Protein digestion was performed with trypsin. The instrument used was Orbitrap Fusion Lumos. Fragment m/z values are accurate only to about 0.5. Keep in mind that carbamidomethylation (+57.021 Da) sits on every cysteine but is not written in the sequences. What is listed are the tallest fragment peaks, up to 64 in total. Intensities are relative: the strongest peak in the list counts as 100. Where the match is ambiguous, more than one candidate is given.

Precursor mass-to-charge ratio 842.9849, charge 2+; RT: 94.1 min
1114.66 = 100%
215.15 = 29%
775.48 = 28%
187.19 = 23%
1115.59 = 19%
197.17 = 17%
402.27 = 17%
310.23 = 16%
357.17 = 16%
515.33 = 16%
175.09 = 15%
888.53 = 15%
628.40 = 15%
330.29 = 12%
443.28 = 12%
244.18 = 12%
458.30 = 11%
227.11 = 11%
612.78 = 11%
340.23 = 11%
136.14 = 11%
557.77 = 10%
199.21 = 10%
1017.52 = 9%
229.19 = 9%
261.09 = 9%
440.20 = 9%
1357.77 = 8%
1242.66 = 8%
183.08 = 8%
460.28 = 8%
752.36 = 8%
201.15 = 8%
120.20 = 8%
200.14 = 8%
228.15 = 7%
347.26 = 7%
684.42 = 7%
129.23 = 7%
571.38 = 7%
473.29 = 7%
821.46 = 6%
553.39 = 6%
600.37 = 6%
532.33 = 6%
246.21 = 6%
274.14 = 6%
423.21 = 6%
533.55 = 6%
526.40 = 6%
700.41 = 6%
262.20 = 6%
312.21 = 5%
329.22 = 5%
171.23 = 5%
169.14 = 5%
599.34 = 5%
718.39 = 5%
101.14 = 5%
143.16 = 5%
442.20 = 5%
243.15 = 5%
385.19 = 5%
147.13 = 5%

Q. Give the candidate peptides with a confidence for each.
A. ITLDQPEIFLIQVR
Probability: 99%
Lower-ranked matches: none close

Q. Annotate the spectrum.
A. 175.09: y1 +R, 274.14: y2 +V, 402.27: y3 +Q, 515.33: y4 +I, 628.40: y5 +L, 775.48: y6 +F, 888.53: y7 +I, 1017.52: y8 +E, 1114.66: y9 +P, 557.77: y9 2+, 1242.66: y10 +Q, 1357.77: y11 +D, 215.15: b2 +IT, 443.28: b4 +LD, 571.38: b5 +Q, 385.19: y3-NH3, 197.17: b2-H2O, 310.23: b3-H2O, 553.39: b5-H2O, 187.19: a2, 120.20: immonium F, 1115.59: y9 isotope

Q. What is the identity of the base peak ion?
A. Assignment for m/z 1114.66: y9, i.e. the last 9 residues (PEIFLIQVR), charge 1+.

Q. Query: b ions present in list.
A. b2, b4 and b5.

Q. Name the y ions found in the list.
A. y1, y2, y3, y4, y5, y6, y7, y8, y9, y10 and y11.